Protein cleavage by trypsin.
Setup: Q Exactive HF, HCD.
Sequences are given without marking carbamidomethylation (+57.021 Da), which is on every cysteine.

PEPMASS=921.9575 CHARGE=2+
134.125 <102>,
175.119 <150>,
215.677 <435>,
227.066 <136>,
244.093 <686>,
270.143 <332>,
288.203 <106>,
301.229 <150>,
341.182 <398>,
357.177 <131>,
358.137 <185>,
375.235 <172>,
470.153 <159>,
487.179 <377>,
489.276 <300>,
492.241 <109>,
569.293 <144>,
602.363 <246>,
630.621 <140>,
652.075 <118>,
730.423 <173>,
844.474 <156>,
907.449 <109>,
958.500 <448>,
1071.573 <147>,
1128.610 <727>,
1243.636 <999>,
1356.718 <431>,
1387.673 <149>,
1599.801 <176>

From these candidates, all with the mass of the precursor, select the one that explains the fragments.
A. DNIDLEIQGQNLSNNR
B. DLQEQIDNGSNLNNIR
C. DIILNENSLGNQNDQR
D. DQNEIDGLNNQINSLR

Answer: D
For the b and y ions, the match counts are 1 for A, 3 for B, 1 for C and 16 for D.

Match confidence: 90%
Peak annotations: {"y1": 175.12, "b2-NH3": 227.07, "b2": 244.09, "y2": 288.20, "int NEI": 357.18, "b3": 358.14, "y3": 375.24, "b4-NH3": 470.15, "b4": 487.18, "y4": 489.28, "y5": 602.36, "y6": 730.42, "y7": 844.47, "y8": 958.50, "y9": 1071.57, "y10": 1128.61, "y11": 1243.64, "y12": 1356.72, "y14": 1599.80}